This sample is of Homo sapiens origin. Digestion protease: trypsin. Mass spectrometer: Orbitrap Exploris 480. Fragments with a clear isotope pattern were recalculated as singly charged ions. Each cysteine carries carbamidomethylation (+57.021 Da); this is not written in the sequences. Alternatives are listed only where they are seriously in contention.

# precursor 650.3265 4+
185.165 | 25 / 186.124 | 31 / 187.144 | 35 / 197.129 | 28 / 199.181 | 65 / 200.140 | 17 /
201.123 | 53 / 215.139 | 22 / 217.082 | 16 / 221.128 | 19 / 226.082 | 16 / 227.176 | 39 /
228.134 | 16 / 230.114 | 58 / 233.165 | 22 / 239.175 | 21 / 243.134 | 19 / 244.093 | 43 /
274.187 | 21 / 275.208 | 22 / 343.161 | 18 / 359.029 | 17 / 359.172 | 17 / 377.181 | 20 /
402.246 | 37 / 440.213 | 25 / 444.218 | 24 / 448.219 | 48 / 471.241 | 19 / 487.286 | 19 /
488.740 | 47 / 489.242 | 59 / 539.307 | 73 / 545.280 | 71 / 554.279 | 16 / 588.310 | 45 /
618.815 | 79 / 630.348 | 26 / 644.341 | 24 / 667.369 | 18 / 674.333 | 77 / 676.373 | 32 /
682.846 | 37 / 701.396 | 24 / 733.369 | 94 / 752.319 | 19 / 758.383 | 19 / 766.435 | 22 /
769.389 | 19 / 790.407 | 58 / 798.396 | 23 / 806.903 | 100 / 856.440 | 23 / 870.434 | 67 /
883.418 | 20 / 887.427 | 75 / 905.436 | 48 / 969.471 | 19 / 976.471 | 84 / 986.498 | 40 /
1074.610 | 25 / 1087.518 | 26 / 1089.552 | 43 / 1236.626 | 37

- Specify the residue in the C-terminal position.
  R = arginine.

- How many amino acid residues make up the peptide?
  Number of residues: 22.

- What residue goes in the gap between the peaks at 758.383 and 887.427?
  Subtraction gives 129.044, which matches the residue mass of glutamate (E) (129.043).

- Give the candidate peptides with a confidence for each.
  #1 GKDFPVNEVFTQFLADNHHQVR - very strong, 99%

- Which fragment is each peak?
    274.187 y2
  402.246 y3
  539.307 y4
  790.407 y6
  905.436 y7
  976.471 y8
  488.740 y8 2+
  1089.552 y9
  1236.626 y10
  618.815 y10 2+
  682.846 y11 2+
  733.369 y12 2+
  806.903 y13 2+
  856.440 y14 2+
  186.124 b2
  448.219 b4
  644.341 b6
  758.383 b7
  887.427 b8
  444.218 b8 2+
  986.498 b9
  674.333 y11-NH3 2+
  798.396 y13-NH3 2+
  969.471 b9-NH3
  197.129 int. PV
  200.140 int. QV-CO
  226.082 int. NE-H2O
  228.134 int. QV
  230.114 int. TQ
  244.093 int. NE
  343.161 int. VNE
  359.172 int. FTQ-H2O
  377.181 int. FTQ
  440.213 int. PVNE

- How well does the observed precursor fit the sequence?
  Using the theoretical m/z of 650.3267, one obtains an error of -0.2 ppm.

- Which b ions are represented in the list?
  b2, b4, b6, b7, b8 and b9.

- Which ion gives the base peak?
  mz=806.903; ion=y13 2+; description=the last 13 residues (FTQFLADNHHQVR), charge 2+